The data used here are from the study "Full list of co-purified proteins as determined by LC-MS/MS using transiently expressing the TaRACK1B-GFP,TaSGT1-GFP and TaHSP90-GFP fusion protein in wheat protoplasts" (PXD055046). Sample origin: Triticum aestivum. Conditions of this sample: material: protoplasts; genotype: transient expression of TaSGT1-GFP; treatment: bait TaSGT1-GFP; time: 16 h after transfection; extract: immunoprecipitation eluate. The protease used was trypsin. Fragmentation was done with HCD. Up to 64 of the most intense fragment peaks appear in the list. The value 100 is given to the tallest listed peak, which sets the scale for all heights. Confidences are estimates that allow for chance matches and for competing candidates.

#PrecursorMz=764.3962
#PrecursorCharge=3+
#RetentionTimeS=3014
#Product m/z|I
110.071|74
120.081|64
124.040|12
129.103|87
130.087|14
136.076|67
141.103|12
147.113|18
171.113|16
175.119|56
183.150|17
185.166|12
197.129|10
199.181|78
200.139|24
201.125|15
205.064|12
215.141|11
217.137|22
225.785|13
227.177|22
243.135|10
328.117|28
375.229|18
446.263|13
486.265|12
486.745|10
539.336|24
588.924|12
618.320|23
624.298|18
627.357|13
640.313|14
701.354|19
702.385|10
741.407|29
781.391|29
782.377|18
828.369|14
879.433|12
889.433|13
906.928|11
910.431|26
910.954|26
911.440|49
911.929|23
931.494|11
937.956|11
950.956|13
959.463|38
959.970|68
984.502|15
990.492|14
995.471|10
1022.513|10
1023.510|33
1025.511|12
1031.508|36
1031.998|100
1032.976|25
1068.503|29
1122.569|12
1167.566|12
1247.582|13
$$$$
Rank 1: TRDLGGTSTTQEVTDAVIAKLD [fairly high, 90%]
Chemical formula: C95H163N27O38
Precursor mass error: +0.7 ppm
Matched intensity: 8%
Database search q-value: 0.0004
Peak identities: 701.354 = b(7), 375.229 = y(3), 624.298 = b(12)++, 990.492 = b(10), 446.263 = y(4), 889.433 = b(9), 1247.582 = b(12), 486.265 = b(4), 486.745 = b(10)-H2O++